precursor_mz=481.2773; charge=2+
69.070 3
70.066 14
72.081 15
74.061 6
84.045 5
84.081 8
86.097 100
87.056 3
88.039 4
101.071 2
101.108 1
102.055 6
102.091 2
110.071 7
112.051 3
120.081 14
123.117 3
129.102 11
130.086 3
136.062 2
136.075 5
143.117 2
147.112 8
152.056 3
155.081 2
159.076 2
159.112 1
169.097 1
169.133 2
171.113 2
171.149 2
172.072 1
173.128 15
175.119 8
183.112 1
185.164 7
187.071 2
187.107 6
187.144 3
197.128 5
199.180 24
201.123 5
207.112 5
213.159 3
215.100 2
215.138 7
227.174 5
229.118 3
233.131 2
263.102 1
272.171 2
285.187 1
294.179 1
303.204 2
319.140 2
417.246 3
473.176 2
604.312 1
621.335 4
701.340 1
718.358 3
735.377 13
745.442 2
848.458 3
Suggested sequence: ILNGFNGVK (near certain)
Calculated monoisotopic mass: 960.5393 Da | Precursor error: +0.8 ppm | Share of listed intensity explained: 58% | Bond coverage: 6 of 8 | Source protein: Opioid-binding protein/cell adhesion molecule precursor (opcml, Q642G9) | Position in protein: 259-267 | Precursor neutral mass: 960.540 Da | Order not shown by the fragments: G4-F5, G7-V8
Fragment assignments: y1 (147.112), y3 (303.204), y4 (417.246), y6 (621.335), y7 (735.377), y8 (848.458), b2 (227.174), y1-H2O (129.102), y1-NH3 (130.086), y6-NH3 (604.312), y7-NH3 (718.358), a2 (199.180), internal-NG (172.072), internal-NGF (319.140), immonium V (72.081), immonium K-NH3 (84.081), immonium L/I (86.097), immonium N (87.056), immonium K (101.108), immonium F (120.081)

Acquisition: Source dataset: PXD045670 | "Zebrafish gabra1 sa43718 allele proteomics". The sample is from Danio rerio. Conditions of this sample: material: whole brain homogenate. Protease used: trypsin. The peptides were measured on Q Exactive.